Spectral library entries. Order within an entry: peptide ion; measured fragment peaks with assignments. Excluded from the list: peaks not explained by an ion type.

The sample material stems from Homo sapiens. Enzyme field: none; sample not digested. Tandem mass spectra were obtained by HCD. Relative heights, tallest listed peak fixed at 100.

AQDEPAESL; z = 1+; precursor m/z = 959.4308
132.102 7 y1+
200.102 24 b2+
219.135 11 y2+
298.140 76 EPA internal
315.130 33 b3+
330.169 11 y3-H2O+
342.129 10 DEP internal
348.179 10 y3+
385.170 32 PAES internal
413.168 7 DEPA internal
416.177 6 a4+
419.220 8 y4+
426.164 7 b4-H2O+
427.146 9 b4-NH3+
444.173 19 b4+
470.188 9 QDEP internal
498.259 19 y5-H2O+
516.267 100 y5+
584.272 5 a6+
612.265 9 b6+
741.312 7 b7+
Posterior probability: 0.99

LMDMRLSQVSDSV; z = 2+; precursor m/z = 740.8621
187.108 18 y2-H2O+
205.119 72 y2+
217.137 76 a2+
245.132 25 b2+
332.165 19 a3+
360.162 19 b3+
647.297 33 b5+
847.415 19 b7+
975.474 100 b8+
1074.543 69 b9+
1121.561 17 y10+
1161.570 42 b10+
1236.580 18 y11+
1276.602 64 b11+
Posterior probability: 0.99

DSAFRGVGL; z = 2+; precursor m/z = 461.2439
120.081 28 immonium F
132.102 37 y1+
175.072 55 a2+
185.055 33 b2-H2O+
189.124 46 y2+
203.066 25 b2+
256.094 18 b3-H2O+
501.318 15 y5+
648.382 100 y6+
716.329 10 b7-NH3+
719.422 86 y7+
733.366 18 b7+
762.385 11 a8+
790.389 25 b8+
806.444 12 y8+
Posterior probability: 0.99

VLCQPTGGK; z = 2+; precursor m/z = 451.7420
129.102 13 y1-H2O+
130.086 2 y1-NH3+
147.113 4 y1+
171.114 2 PT-CO internal
173.092 4 y4-NH3++
181.098 1 PT-H2O internal
185.165 76 a2+
187.108 1 y2-NH3+
189.105 2 LC-CO internal
199.108 3 PT internal
204.134 2 y2+
213.160 23 b2+
217.101 4 LC internal
232.075 9 CQ internal
238.119 2 PTG-H2O internal
256.129 2 PTG internal
261.156 16 y3+
285.156 2 y6-H2O++
313.151 4 PTGG internal
316.170 2 b3+
345.158 2 LCQ internal
362.205 5 y4+
430.177 2 CQPT internal
441.246 10 y5-H2O+
459.257 80 y5+
569.300 6 y6-H2O+
570.290 12 y6-NH3+
587.318 3 y6+
672.315 3 y7-H2O+
673.301 5 y7-NH3+
690.324 100 y7+
785.402 2 y8-H2O+
786.383 2 y8-NH3+
803.406 32 y8+
Posterior probability: 0.99

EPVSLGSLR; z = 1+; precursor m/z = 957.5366
175.119 19 y1+
197.130 2 PV internal
199.109 3 a2+
240.133 3 SLG-H2O internal
258.143 3 SLG internal
288.200 3 y2+
326.165 2 b3+
345.177 3 SLGS internal
375.236 3 y3+
395.193 9 b4-H2O+
413.203 4 b4+
415.229 4 y4-NH3+
432.259 4 y4+
508.279 8 b5-H2O+
528.314 4 y5-NH3+
545.341 4 y5+
565.297 5 b6-H2O+
583.315 3 b6+
615.348 6 y6-NH3+
632.364 3 y6+
652.338 3 b7-H2O+
670.347 5 b7+
731.442 4 y7+
810.491 3 y8-H2O+
828.494 100 y8+
939.527 82 parent-H2O+
940.509 14 parent-NH3+
Posterior probability: 0.99